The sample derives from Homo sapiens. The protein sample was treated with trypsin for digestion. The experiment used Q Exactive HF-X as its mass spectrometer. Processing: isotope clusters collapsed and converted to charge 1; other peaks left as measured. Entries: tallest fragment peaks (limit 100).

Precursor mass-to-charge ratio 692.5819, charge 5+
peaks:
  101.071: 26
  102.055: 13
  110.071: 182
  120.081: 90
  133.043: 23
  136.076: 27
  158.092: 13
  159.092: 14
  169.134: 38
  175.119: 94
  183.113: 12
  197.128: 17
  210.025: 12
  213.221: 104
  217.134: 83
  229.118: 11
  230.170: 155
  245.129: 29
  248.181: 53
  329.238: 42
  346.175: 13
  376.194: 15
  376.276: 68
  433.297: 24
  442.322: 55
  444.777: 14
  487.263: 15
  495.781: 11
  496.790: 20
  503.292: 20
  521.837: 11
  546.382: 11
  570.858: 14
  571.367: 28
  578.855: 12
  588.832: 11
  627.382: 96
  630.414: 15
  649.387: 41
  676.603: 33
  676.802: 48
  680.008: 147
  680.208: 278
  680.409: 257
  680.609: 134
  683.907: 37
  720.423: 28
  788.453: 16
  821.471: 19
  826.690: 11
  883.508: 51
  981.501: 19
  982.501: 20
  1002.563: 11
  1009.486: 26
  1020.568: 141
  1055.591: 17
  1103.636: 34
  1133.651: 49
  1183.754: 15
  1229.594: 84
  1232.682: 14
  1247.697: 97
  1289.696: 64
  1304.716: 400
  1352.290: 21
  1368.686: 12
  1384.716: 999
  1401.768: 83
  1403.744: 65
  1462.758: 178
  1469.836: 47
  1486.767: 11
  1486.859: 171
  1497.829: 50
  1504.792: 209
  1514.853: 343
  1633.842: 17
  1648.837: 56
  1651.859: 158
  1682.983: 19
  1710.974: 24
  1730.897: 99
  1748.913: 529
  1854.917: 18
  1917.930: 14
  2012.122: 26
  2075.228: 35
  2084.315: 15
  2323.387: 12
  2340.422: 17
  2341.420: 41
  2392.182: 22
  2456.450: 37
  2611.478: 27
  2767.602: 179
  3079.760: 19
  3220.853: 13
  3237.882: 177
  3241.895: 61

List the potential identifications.
(+229.16)-VIPSQEHLNGPLPVPFTNGEIQK(+229.16)ENSR [99%]

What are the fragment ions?
y13 = 1748.913, b10 = 1304.716, b12 = 1514.853, y11 = 1504.792, imm H = 110.071, a12 = 1486.859, y12 = 1651.859, whole tag = 230.170, b7 = 1020.568, y13-H2O = 1730.897, b9 = 1247.697, y1 = 175.119, imm F = 120.081, int(PF-CO) = 217.134, b11 = 1401.768, y10 = 1403.744, y9 = 1289.696, b2 = 442.322, b6 = 883.508, b12-NH3 = 1497.829, b8 = 1133.651, b1 = 329.238, int(PV-CO) = 169.134, y7 = 1103.636, int(PF) = 245.129, imm Q = 101.071, b14 = 1710.974, a14 = 1682.983, y12-H2O = 1633.842, int(PV) = 197.128, y3 = 376.194, y6-NH3 2+ = 487.263, y8 = 1232.682, y1-NH3 = 158.092, imm E = 102.055, int(PFT) = 346.175, y6 2+ = 495.781, b7-H2O = 1002.563

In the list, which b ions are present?
b1, b2, b6, b7, b8, b9, b10, b11, b12 and b14.

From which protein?
Na(+)/H(+) exchange regulatory cofactor NHE-RF1 (NHERF1, O14745), residues 244 to 270.